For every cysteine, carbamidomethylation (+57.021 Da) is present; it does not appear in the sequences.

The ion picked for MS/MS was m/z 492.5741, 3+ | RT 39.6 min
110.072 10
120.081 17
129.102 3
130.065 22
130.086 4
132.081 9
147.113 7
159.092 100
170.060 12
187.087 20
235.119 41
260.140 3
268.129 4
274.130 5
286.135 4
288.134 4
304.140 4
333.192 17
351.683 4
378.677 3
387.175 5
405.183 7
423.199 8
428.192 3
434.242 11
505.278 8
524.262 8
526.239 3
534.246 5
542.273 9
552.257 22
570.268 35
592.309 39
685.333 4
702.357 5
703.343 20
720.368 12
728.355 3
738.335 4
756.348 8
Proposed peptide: HPSTFWQSATWK, very strong, 99%
Explained intensity: 78%
Protein's organism: Homo sapiens
Observed mass: 1474.700 Da
Order not shown by the fragments: H1-P2, S3-T4
Ions assigned:
159.092  Imm-W
235.119  b2
592.309  y5
570.268  b5
552.257  b5-18
703.343  y6-17
333.192  y2
120.081  Imm-F
720.368  y6
434.242  y3
110.072  Imm-H
542.273  a5
423.199  b4
756.348  b6
505.278  y4
147.113  y1
702.357  y6-18
738.335  b6-18
351.683  y6-18(2+)
304.140  b3-18
130.086  y1-17
288.134  int TW
129.102  y1-18
378.677  b6(2+)
260.140  int TW-28
728.355  a6

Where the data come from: Taxonomy: Homo sapiens. Protein digestion was performed with trypsin. Which fragmentation method? HCD.